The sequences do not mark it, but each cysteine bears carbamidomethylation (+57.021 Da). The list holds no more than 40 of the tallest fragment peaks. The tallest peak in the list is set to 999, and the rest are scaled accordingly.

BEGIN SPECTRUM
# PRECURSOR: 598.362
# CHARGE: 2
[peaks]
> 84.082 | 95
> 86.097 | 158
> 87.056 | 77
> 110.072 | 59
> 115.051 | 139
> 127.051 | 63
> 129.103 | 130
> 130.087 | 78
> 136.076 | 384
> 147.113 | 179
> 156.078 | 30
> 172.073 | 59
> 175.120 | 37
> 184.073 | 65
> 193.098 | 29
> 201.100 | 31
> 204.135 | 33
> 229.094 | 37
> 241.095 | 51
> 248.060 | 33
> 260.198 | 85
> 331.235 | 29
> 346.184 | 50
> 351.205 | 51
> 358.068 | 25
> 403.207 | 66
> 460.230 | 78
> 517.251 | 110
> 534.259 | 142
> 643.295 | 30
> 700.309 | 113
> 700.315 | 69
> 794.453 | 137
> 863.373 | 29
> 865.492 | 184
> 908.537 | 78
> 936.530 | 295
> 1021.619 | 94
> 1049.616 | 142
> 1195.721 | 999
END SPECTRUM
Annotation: y1 +K 147.113; y2 +L 260.198; y3 +A 331.235; b8 794.453; b9 +A 865.492; b10 +A 936.530; b11 +L 1049.616; y1-H2O 129.103; y1-NH3 130.087; a10 908.537; a11 1021.619; p 1195.721; K-NH3 immonium 84.082; L/I immonium 86.097
Putative IDs:
1. VAERPAVAAALK	90%
Theoretical neutral mass: 1194.7085 Da | Bonds covered: 4 of 11 | Observed mass: 1194.709 Da

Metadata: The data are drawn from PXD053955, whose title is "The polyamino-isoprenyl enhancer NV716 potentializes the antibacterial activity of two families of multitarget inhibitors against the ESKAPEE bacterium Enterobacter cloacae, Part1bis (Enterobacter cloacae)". The sample is from Enterobacter cloacae. The digesting enzyme was trypsin. Instrument for these spectra: Q Exactive Plus. Note that fragments of known charge are reported as if singly charged.